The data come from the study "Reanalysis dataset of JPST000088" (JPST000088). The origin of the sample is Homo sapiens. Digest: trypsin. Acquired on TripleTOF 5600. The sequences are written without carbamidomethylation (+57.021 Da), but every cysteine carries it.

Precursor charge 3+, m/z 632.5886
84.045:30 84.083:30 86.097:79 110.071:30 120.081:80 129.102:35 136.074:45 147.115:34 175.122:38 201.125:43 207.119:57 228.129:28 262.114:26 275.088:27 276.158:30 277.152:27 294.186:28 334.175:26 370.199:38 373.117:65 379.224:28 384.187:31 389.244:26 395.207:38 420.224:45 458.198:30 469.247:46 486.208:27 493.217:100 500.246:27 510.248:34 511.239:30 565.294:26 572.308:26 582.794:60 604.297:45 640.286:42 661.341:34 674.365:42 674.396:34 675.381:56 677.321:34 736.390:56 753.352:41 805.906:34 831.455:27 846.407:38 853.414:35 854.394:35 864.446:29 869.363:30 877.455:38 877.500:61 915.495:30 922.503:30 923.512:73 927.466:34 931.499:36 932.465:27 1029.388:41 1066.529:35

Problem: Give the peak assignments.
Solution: 175.12: y1 +R; 493.22: y4 +SCA; 640.29: y5 +F; 869.36: y7 +DN; 1029.39: y8 +C; 277.15: b2 +IY; 334.18: b3 +G; 84.05: imm(E-H2O); 86.10: imm(L/I); 120.08: imm(F); 136.07: imm(Y)

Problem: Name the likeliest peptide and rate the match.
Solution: IYGPFCECDNFSCAR, 99%

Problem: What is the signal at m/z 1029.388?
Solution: The peak at m/z 1029.388 is y8: the last 8 residues (CDNFSCAR), charge 1+.